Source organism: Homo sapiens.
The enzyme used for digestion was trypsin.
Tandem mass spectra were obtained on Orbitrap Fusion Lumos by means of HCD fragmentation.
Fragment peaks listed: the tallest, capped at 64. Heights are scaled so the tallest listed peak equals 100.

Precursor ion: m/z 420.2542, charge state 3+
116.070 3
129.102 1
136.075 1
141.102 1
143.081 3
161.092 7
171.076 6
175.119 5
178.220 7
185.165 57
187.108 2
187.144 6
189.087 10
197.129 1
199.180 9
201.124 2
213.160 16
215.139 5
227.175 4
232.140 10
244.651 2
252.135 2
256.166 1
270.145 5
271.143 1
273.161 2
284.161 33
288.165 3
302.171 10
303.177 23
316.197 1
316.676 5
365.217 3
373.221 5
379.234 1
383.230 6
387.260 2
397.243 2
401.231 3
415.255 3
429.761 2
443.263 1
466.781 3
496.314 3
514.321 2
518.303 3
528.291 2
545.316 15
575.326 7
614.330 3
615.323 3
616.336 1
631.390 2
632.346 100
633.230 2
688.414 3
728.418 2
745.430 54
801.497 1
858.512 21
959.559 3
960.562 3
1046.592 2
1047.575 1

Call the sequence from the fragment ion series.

Precursor neutral mass is 1257.741 Da (m/z 420.2542, charge state 3+).

Starting from water plus a proton (19.018), the y series reads from the C-terminus:
y1 175.119: +156.101 = R
y2 232.140: +57.021 = G
y3 303.177: +71.037 = A
y? 545.316: +242.139 = possibly E + L/I, or K + N
y? 632.346: +87.030 = S
y? 745.430: +113.084 = L/I
y? 858.512: +113.082 = L/I
y? 959.559: +101.047 = T
y? 1046.592: +87.033 = S
Spacing between the final y ion and MH+: 212.16 = possibly L/I + V

b-ion ladder, read starting at the N-terminus, from a single proton (1.007):
b2 213.160: +212.153 = possibly L/I + V
b? 514.321: +301.161 = an unread stretch

Combined: {212.153}STLLS{242.139}AGR. These steps give only the mass of each gap. L stands for leucine or isoleucine, which have the same mass.

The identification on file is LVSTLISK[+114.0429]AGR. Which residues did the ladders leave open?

LV accounts for the 212.153 gap (calc. 212.152).
K[+114.0429] accounts for the 242.139 gap (calc. 242.138).
Peptide mass: 1257.740 Da (calculated).

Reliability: 99%
Peak assignments: {"y1": 175.119, "y2": 232.140, "y3": 303.177, "y4": 545.316, "y4++": 273.161, "y5": 632.346, "y5++": 316.676, "y6": 745.430, "y6++": 373.221, "y7": 858.512, "y7++": 429.761, "y8": 959.559, "y9": 1046.592, "b2": 213.160, "b5": 514.321, "y4-NH3": 528.291, "y5-H2O": 614.330, "y5-NH3": 615.323, "b4-H2O": 383.230, "b5-H2O": 496.314, "a2": 185.165, "internal ST-CO": 161.092, "internal ST-H2O": 171.076, "internal VS": 187.108, "internal TL-CO": 187.144, "internal ST": 189.087, "internal TL-H2O": 197.129, "internal LI-CO": 199.180, "internal IS": 201.124, "internal TL": 215.139, "internal LI": 227.175, "internal STL-H2O": 284.161, "internal STL": 302.171, "internal STLI": 415.255, "internal ISK[+114.0429]": 443.263, "y8 iso1": 960.562}